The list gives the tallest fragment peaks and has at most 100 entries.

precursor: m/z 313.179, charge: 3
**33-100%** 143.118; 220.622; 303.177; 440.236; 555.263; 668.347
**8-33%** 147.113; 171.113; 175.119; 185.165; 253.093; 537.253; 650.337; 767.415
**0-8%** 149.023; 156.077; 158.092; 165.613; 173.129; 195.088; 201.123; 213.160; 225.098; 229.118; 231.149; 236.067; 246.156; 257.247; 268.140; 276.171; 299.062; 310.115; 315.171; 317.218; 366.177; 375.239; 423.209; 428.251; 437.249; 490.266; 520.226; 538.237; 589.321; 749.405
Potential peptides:
#1 GLVLDHGAR	very strong, 99%
Formula: C40H68N14O12
Calculated mass: 936.5141 Da
Explained intensity: 90%
Cleavages seen: 7 of 8
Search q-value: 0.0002
Measured neutral mass: 936.515 Da
Order not shown by the fragments: G1-L2
Identified fragments: 143.118 a2, 158.092 y1-NH3, 171.113 b2, 175.119 y1, 185.165 int LV-CO, 195.088 int HG, 201.123 int LD-CO, 213.160 int LV, 220.622 y4^2, 225.098 int DH-CO, 229.118 int LD, 246.156 y2, 253.093 int DH, 303.177 y3, 310.115 int DHG, 366.177 int LDH, 423.209 y4-NH3, 440.236 y4, 537.253 y5-H2O, 538.237 y5-NH3, 555.263 y5, 650.337 y6-H2O, 668.347 y6, 749.405 y7-H2O, 767.415 y7

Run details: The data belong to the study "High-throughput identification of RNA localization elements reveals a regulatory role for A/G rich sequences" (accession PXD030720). The biological source of the sample is Mus musculus. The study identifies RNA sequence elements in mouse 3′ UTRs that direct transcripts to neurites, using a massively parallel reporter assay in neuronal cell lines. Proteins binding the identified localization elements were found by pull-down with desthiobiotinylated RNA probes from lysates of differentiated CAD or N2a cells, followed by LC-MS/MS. Sample details: material: RNA pull-down eluate from differentiated neuronal cell lysate; extract: desthiobiotinylated RNA affinity purification. The enzyme used for digestion was trypsin. What were the spectra measured on? Q Exactive HF. Peaks come from MaxQuant's processed lists, in which most multiply charged fragments are given as 1+.